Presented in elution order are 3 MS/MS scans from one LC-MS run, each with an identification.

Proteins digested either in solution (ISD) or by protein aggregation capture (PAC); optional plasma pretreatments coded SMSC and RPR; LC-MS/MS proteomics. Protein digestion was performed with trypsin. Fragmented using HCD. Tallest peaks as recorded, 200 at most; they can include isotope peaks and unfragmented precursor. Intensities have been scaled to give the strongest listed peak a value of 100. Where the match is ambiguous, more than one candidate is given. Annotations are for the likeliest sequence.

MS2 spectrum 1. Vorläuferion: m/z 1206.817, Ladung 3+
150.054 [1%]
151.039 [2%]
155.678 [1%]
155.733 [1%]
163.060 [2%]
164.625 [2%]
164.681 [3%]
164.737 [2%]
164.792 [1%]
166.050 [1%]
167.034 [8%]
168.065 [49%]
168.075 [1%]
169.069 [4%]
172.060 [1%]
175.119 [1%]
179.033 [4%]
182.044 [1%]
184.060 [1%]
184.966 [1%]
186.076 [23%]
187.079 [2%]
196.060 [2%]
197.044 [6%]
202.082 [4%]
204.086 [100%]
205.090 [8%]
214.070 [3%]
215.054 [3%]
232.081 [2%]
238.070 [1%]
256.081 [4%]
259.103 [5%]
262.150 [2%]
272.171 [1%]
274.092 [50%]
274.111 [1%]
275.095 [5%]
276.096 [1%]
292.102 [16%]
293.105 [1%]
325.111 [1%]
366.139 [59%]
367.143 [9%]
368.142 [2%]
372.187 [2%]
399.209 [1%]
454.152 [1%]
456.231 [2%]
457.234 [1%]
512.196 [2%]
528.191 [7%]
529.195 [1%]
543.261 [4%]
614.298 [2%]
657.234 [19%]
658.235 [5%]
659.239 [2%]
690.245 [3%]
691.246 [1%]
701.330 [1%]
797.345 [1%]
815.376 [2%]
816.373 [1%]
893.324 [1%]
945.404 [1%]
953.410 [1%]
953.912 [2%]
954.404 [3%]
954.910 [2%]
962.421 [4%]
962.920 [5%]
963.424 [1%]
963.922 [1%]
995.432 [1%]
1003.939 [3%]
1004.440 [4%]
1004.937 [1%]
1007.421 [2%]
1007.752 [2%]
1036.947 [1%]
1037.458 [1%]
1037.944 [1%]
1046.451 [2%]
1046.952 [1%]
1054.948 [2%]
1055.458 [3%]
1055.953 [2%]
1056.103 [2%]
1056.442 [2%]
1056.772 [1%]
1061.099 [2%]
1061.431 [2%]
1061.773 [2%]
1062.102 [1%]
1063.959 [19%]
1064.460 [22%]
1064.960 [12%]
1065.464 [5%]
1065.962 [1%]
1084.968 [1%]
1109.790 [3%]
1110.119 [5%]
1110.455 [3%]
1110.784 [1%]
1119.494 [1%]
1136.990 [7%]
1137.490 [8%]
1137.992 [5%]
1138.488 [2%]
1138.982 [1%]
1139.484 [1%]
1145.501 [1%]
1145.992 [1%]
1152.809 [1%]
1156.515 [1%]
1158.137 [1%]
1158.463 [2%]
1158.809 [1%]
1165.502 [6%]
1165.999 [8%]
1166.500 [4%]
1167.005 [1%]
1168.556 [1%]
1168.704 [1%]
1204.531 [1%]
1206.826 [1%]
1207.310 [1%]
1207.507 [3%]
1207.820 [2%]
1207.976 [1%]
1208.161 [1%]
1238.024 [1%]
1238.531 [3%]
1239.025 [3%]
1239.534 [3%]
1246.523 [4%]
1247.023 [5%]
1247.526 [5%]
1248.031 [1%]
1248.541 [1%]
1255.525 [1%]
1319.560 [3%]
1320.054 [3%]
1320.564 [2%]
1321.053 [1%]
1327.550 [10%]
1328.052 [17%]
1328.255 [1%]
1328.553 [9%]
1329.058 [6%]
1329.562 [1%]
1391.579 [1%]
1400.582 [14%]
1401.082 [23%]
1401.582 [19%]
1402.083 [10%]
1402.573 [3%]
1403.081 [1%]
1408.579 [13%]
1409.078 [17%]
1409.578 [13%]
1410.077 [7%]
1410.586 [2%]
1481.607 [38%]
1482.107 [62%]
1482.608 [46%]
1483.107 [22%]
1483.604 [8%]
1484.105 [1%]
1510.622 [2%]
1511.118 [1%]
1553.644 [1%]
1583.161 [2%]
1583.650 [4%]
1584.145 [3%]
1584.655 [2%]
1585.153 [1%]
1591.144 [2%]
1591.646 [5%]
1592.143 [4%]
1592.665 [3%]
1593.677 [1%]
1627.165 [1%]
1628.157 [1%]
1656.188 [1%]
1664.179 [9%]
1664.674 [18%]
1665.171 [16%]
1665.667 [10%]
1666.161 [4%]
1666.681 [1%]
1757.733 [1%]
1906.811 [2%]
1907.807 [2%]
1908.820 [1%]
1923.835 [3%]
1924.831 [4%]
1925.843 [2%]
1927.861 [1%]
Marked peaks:
  175.119 y1
  262.150 y2
  456.231 y4
  543.261 y5
  614.298 y6
  701.330 y7
  815.376 y8
  202.082 b2
  259.103 b3
  372.187 b4
  168.065 oxonium HexNAc-2H2O
  186.076 oxonium HexNAc-H2O
  204.086 oxonium HexNAc
  274.092 oxonium NeuAc-H2O
  292.102 oxonium NeuAc
  366.139 oxonium HexHexNAc
  512.196 oxonium HexHexNAcFuc
  528.191 oxonium Hex2HexNAc
  657.234 oxonium HexHexNAcNeuAc
  962.421 Y0++
  1063.959 Y1++
  1136.990 Y1+Fuc++
  1165.502 Y2++
  1238.531 Y2+Fuc++
  1246.523 Y3++
  1327.550 Y4++
  1408.579 Y5++
  1923.835 Y0
  169.069 oxonium HexNAc-2H2O iso1
  187.079 oxonium HexNAc-H2O iso1
  205.090 oxonium HexNAc iso1
  275.095 oxonium NeuAc-H2O iso1
  276.096 oxonium NeuAc-H2O iso2
  293.105 oxonium NeuAc iso1
  367.143 oxonium HexHexNAc iso1
  368.142 oxonium HexHexNAc iso2
  457.234 y4 iso1
  529.195 oxonium Hex2HexNAc iso1
  658.235 oxonium HexHexNAcNeuAc iso1
  659.239 oxonium HexHexNAcNeuAc iso2
  816.373 y8 iso1
  962.920 Y0++ iso1
  963.424 Y0++ iso2
  963.922 Y0++ iso3
  1064.460 Y1++ iso1
  1064.960 Y1++ iso2
  1065.464 Y1++ iso3
  1137.490 Y1+Fuc++ iso1
  1137.992 Y1+Fuc++ iso2
  1138.488 Y1+Fuc++ iso3
  1165.999 Y2++ iso1
  1166.500 Y2++ iso2
  1167.005 Y2++ iso3
  1239.025 Y2+Fuc++ iso1
  1239.534 Y2+Fuc++ iso2
  1247.023 Y3++ iso1
  1247.526 Y3++ iso2
  1248.031 Y3++ iso3
  1328.052 Y4++ iso1
  1328.553 Y4++ iso2
  1329.058 Y4++ iso3
  1409.078 Y5++ iso1
  1409.578 Y5++ iso2
  1410.077 Y5++ iso3
  1924.831 Y0 iso1
  1925.843 Y0 iso2
Hits:
* NSGLYTC(cam)QAN(HexNAc3Hex4Fuc1NeuAc1)NSASGHSR | 90%
Elemental formula: C140H224N32O77S
Calculated monoisotopic mass: 3617.4317 Da
Order not shown by the fragments: N1-S2, Y5-N10, G15-H16

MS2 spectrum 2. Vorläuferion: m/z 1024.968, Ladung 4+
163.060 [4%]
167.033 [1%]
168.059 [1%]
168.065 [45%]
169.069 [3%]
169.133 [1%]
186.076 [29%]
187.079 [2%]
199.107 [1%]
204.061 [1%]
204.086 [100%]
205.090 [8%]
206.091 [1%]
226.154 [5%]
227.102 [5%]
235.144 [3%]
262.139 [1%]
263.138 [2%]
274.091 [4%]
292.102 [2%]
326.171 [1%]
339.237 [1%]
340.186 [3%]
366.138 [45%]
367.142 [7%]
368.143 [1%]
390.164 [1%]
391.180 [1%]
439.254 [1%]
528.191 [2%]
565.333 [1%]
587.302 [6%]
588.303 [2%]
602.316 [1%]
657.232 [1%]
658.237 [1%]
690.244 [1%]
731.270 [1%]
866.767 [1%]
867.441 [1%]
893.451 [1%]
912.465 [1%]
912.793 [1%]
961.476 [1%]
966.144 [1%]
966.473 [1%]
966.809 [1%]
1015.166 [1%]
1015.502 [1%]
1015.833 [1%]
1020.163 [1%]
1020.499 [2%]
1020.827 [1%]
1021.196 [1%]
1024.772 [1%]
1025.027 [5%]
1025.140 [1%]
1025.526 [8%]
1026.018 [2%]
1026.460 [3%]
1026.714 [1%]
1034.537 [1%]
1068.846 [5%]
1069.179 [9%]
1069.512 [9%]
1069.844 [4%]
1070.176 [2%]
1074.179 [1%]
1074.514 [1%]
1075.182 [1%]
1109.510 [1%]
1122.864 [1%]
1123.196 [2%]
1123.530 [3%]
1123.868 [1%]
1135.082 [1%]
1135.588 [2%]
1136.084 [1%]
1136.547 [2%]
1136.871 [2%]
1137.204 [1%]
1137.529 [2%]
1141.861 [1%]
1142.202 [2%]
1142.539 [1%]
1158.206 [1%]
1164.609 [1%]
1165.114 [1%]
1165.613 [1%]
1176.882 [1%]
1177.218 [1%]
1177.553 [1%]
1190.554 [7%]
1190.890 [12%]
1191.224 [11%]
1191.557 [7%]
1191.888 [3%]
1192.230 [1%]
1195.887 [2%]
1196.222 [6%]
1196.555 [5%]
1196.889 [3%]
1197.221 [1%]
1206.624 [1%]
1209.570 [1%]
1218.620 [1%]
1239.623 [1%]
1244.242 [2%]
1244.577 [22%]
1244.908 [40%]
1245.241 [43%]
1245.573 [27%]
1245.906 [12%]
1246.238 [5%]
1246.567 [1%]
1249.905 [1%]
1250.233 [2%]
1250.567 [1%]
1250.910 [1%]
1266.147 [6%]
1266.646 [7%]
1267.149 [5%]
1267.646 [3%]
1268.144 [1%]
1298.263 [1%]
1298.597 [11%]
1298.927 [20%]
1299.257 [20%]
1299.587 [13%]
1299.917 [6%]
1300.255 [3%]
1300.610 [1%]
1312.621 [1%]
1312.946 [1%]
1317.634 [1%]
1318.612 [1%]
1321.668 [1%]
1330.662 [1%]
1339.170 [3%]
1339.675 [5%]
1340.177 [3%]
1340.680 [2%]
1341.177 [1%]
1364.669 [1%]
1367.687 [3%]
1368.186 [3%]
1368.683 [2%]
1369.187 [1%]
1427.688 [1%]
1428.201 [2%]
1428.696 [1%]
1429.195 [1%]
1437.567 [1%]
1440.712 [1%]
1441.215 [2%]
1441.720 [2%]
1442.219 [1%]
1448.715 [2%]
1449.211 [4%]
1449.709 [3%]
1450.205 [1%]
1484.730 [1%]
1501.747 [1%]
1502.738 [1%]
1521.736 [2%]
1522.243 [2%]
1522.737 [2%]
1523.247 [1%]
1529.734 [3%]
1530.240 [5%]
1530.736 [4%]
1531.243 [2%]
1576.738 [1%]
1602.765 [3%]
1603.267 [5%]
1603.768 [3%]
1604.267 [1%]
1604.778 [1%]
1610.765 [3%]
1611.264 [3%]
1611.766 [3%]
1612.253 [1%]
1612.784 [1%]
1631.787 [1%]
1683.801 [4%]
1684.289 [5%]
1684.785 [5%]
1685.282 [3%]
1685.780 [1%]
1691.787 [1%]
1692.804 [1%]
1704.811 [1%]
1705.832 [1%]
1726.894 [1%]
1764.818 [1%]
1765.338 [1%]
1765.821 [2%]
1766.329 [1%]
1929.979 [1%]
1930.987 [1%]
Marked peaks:
  587.302 y5
  1501.747 y14
  263.138 b2
  602.316 b5
  235.144 a2
  168.065 oxonium HexNAc-2H2O
  186.076 oxonium HexNAc-H2O
  204.086 oxonium HexNAc
  366.138 oxonium HexHexNAc
  528.191 oxonium Hex2HexNAc
  1266.147 Y1++
  1339.170 Y1+Fuc++
  1367.687 Y2++
  1440.712 Y2+Fuc++
  1448.715 Y3++
  1529.734 Y4++
  1610.765 Y5++
  199.107 internal PE-CO
  226.154 internal PK
  227.102 internal PE
  326.171 internal PVE
  339.237 internal LPK
  340.186 internal PEL
  390.164 internal YPE
  565.333 internal PELPK
  169.069 oxonium HexNAc-2H2O iso1
  187.079 oxonium HexNAc-H2O iso1
  205.090 oxonium HexNAc iso1
  206.091 oxonium HexNAc iso2
  367.142 oxonium HexHexNAc iso1
  368.143 oxonium HexHexNAc iso2
  588.303 y5 iso1
  1266.646 Y1++ iso1
  1267.149 Y1++ iso2
  1267.646 Y1++ iso3
  1339.675 Y1+Fuc++ iso1
  1340.177 Y1+Fuc++ iso2
  1340.680 Y1+Fuc++ iso3
  1368.186 Y2++ iso1
  1368.683 Y2++ iso2
  1369.187 Y2++ iso3
  1441.215 Y2+Fuc++ iso1
  1441.720 Y2+Fuc++ iso2
  1442.219 Y2+Fuc++ iso3
  1449.211 Y3++ iso1
  1449.709 Y3++ iso2
  1450.205 Y3++ iso3
  1502.738 y14 iso1
  1530.240 Y4++ iso1
  1530.736 Y4++ iso2
  1531.243 Y4++ iso3
  1611.264 Y5++ iso1
  1611.766 Y5++ iso2
Hits:
* VYPELPKPSISSNNSKPVEDK carrying about 1769 Da of N-glycan of unsettled composition | 90%

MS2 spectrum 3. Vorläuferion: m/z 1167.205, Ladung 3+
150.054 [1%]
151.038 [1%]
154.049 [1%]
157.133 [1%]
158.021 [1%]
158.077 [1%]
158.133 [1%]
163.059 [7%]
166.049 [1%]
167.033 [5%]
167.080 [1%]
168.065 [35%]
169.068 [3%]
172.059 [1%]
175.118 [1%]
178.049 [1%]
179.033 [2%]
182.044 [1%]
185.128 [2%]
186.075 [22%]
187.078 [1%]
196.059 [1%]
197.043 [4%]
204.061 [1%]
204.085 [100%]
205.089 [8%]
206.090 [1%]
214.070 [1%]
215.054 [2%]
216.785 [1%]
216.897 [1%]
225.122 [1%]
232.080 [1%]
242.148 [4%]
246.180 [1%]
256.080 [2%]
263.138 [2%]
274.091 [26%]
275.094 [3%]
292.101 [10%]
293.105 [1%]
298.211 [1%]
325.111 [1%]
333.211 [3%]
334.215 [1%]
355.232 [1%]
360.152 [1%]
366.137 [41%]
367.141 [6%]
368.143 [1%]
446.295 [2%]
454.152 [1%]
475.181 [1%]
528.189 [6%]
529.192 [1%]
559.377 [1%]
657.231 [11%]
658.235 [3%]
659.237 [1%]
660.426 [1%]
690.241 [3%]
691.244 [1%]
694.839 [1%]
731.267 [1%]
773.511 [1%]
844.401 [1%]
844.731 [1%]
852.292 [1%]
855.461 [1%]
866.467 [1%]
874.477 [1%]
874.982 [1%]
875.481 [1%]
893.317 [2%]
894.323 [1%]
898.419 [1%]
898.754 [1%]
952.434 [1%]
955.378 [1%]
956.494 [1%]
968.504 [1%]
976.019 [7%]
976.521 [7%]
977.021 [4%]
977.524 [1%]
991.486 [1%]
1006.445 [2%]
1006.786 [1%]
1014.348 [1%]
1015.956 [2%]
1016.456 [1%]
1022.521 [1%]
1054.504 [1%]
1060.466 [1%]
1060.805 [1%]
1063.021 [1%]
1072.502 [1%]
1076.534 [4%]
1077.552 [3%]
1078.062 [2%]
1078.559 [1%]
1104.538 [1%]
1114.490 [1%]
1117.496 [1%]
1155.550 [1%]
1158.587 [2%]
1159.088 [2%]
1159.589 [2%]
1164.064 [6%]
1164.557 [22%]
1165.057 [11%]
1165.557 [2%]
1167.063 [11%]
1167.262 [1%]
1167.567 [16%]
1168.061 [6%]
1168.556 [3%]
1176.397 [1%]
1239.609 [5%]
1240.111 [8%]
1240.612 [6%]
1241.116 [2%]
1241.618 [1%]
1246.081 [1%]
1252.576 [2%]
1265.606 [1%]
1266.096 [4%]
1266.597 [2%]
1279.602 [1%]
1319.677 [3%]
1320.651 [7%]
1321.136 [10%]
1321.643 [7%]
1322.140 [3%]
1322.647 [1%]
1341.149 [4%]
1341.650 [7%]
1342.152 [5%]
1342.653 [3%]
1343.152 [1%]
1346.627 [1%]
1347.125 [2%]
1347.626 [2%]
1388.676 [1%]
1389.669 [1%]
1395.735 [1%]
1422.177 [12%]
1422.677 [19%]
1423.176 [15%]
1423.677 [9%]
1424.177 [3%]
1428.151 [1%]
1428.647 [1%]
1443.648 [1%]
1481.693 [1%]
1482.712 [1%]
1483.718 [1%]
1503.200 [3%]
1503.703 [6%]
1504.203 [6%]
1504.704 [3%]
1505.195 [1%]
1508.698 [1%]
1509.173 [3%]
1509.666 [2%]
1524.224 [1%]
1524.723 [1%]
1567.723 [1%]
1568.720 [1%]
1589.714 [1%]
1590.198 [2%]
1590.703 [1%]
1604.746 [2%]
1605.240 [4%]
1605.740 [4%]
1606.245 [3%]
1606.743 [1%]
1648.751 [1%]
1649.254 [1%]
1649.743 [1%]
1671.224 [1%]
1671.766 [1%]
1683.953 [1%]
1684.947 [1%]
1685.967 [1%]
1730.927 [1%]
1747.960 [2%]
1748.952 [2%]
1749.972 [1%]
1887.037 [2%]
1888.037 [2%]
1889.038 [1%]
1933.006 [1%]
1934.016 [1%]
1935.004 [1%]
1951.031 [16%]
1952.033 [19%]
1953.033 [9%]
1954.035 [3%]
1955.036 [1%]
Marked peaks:
  333.211 y3
  446.295 y4
  559.377 y5
  660.426 y6
  242.148 b2
  168.065 oxonium HexNAc-2H2O
  186.075 oxonium HexNAc-H2O
  204.085 oxonium HexNAc
  274.091 oxonium NeuAc-H2O
  292.101 oxonium NeuAc
  366.137 oxonium HexHexNAc
  528.189 oxonium Hex2HexNAc
  657.231 oxonium HexHexNAcNeuAc
  874.477 Y0++
  976.019 Y1++
  1077.552 Y2++
  1158.587 Y3++
  1239.609 Y4++
  1747.960 Y0
  1951.031 Y1
  169.068 oxonium HexNAc-2H2O iso1
  187.078 oxonium HexNAc-H2O iso1
  205.089 oxonium HexNAc iso1
  206.090 oxonium HexNAc iso2
  275.094 oxonium NeuAc-H2O iso1
  293.105 oxonium NeuAc iso1
  334.215 y3 iso1
  367.141 oxonium HexHexNAc iso1
  368.143 oxonium HexHexNAc iso2
  529.192 oxonium Hex2HexNAc iso1
  658.235 oxonium HexHexNAcNeuAc iso1
  659.237 oxonium HexHexNAcNeuAc iso2
  874.982 Y0++ iso1
  875.481 Y0++ iso2
  976.521 Y1++ iso1
  977.021 Y1++ iso2
  977.524 Y1++ iso3
  1078.062 Y2++ iso1
  1078.559 Y2++ iso2
  1159.088 Y3++ iso1
  1159.589 Y3++ iso2
  1240.111 Y4++ iso1
  1240.612 Y4++ iso2
  1241.116 Y4++ iso3
  1748.952 Y0 iso1
  1952.033 Y1 iso1
  1953.033 Y1 iso2
  1954.035 Y1 iso3
Hits:
* LQLSNGN(HexNAc4Hex4NeuAc1)M(ox)TLTLLSVK | 90%
Elemental formula: C142H243N25O73S
Calculated monoisotopic mass: 3498.5792 Da
Order not shown by the fragments: L1-Q2, L3-L10, S14-K16